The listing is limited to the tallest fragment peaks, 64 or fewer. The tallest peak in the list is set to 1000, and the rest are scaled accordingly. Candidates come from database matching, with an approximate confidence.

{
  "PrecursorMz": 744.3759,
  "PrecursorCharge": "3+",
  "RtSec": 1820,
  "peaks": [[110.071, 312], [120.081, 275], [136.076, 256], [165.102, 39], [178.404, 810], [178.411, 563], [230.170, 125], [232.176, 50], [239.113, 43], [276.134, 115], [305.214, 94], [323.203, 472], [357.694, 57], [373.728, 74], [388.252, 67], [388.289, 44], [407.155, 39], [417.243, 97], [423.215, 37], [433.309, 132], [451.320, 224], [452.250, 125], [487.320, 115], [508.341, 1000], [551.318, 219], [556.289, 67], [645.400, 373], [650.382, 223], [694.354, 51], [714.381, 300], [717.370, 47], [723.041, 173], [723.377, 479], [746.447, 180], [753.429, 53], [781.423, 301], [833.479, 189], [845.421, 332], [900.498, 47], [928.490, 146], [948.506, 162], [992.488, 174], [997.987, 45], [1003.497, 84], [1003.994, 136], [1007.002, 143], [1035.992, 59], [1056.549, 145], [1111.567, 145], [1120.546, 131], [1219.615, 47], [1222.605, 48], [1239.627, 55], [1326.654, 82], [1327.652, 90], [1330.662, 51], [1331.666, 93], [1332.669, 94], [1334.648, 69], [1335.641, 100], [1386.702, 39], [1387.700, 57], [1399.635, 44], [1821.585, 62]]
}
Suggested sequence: (+304.21)-M(+15.99)VYMFQYDSTHGK(+304.21)
Match confidence: confident
Modified residues: a TMTpro tag on the N-terminus, oxidation on M1 and a TMTpro tag on K13
Theoretical neutral mass: 2230.1048 Da
Precursor mass error: +0.5 ppm
Bond coverage: 12 of 12
From protein: Glyceraldehyde-3-phosphate dehydrogenase (GAPDH, P04406)
Organism: Homo sapiens
Fragment assignments:
110.071,immonium H
120.081,immonium F
136.076,immonium Y
239.113,int(TH)
276.134,int(FQ)
305.214,cleaved tag
323.203,y3^2+
373.728,y4^2+
407.155,int(QYD)
417.243,y5^2+
433.309,y1-H2O
451.320,y1
452.250,b1
487.320,b2-CH4SO
508.341,y2
551.318,b2
556.289,y7^2+
645.400,y3
650.382,b3-CH4SO
714.381,b3
723.041,parent-CH4SO^3+
746.447,y4
781.423,b4-CH4SO
833.479,y5
845.421,b4
928.490,b5-CH4SO
948.506,y6
992.488,b5
1056.549,b6-CH4SO
1111.567,y7
1120.546,b6
1219.615,b7-CH4SO
1222.605,y8-NH3
1239.627,y8
1334.648,b8-CH4SO
1335.641,b8-CH4SO M+1
1386.702,y9
1387.700,y9 M+1

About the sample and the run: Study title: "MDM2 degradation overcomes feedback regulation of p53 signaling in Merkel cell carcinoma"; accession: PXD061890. Sample from Homo sapiens. The protease used was trypsin. Fragmentation: HCD; instrument: Orbitrap Fusion Lumos.